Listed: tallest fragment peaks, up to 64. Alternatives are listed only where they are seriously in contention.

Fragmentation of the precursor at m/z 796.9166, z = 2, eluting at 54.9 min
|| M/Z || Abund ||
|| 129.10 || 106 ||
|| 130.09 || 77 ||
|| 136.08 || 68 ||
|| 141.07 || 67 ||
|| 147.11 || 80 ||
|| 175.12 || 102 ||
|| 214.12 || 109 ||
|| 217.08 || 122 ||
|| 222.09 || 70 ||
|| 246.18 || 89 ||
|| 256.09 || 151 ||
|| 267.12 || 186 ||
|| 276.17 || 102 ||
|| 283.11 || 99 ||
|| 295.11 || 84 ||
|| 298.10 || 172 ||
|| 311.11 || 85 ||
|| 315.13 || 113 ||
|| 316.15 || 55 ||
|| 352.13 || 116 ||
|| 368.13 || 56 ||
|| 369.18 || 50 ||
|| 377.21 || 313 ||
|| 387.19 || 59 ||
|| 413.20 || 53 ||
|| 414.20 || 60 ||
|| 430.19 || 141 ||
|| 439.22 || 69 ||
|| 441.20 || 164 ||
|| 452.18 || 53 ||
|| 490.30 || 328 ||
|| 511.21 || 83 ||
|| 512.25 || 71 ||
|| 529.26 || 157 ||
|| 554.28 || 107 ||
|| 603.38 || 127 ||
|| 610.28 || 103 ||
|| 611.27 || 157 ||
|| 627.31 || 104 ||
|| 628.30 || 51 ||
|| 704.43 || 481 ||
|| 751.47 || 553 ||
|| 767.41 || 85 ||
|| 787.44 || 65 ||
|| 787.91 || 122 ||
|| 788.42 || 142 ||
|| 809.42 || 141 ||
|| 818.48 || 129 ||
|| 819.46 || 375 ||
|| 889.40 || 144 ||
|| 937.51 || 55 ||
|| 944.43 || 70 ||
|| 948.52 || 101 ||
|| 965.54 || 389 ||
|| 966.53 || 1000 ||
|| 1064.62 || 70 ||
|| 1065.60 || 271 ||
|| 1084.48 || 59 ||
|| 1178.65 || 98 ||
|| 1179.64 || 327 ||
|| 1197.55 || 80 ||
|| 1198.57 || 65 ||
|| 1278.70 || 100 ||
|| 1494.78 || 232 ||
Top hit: [Acetyl]-GTDVNVFNTILTTR
Reliability: 99%
Mods: acetylation on the N-terminus | Chemical formula: C69H113N19O24 | Monoisotopic mass: 1591.8206 Da | Precursor mass error: -1.2 ppm | Explained intensity: 36% | Bonds covered: 10 of 13 | Source protein: Annexin A1 (ANXA1, P04083) | Neutral mass: 1591.819 Da | Residues the ladder does not order: G1-V4
What each peak is:
175.12 y1
276.17 y2
377.21 y3
490.30 y4
603.38 y5
704.43 y6
818.48 y7
965.54 y8
1064.62 y9
1178.65 y10
628.30 b6
889.40 b8
948.52 y8-NH3
298.10 b3-H2O
511.21 b5-H2O
610.28 b6-H2O
611.27 b6-NH3
787.91 precursor-H2O^2+
788.42 precursor-NH3^2+
316.15 int. TDV
430.19 int. TDVN

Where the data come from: The sample analysed here came from Homo sapiens. Cleavage enzyme: trypsin. Tandem mass spectra were obtained by HCD.